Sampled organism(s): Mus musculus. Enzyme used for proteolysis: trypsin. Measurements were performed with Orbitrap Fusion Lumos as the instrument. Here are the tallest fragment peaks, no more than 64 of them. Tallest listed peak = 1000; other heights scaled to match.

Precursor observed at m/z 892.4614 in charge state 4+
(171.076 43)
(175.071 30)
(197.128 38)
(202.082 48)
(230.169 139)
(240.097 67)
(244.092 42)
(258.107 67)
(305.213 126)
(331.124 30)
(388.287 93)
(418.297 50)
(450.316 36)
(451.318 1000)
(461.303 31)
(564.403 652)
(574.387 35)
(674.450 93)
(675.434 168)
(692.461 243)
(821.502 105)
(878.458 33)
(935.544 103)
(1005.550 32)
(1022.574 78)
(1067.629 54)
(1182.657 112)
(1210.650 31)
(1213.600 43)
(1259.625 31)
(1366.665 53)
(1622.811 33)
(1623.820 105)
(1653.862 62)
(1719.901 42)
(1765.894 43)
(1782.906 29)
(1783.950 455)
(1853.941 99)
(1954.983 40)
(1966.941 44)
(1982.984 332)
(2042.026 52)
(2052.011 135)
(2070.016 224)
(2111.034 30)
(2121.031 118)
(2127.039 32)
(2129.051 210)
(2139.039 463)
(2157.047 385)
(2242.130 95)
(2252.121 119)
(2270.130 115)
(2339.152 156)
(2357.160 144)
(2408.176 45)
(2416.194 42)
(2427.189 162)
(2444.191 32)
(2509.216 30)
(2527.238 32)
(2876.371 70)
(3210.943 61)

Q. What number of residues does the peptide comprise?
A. The peptide has 24 residues.

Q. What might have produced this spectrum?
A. (tmtpro)-SK(tmtpro)NEDRGEEEAESSISSTSNEQLK(tmtpro)
Reliability: secure, 99%

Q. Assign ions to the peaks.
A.
* 451.32 = y1+
* 564.40 = y2+
* 692.46 = y3+
* 821.50 = y4+
* 935.54 = y5+
* 1022.57 = y6+
* 1210.65 = y8+
* 1067.63 = b4+
* 1182.66 = b5+
* 1653.86 = b9+
* 1782.91 = b10+
* 1853.94 = b11+
* 1982.98 = b12+
* 2070.02 = b13+
* 2157.05 = b14+
* 2270.13 = b15+
* 2357.16 = b16+
* 2444.19 = b17+
* 674.45 = y3-H2O+
* 675.43 = y3-NH3+
* 1005.55 = y6-NH3+
* 2052.01 = b13-H2O+
* 2139.04 = b14-H2O+
* 2252.12 = b15-H2O+
* 2339.15 = b16-H2O+
* 1213.60 = b17-H2O++
* 2527.24 = b18-H2O+
* 1954.98 = a12+
* 2042.03 = a13+
* 2129.05 = a14+
* 2242.13 = a15+
* 2416.19 = a17+
* 175.07 = int. SS
* 202.08 = int. SN
* 240.10 = int. EQ-H2O
* 244.09 = int. NE
* 258.11 = int. EQ
* 331.12 = int. SNE
* 305.21 = whole tag

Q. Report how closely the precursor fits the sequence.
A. From the calculated m/z, 892.4614, an error of 0.0 ppm follows.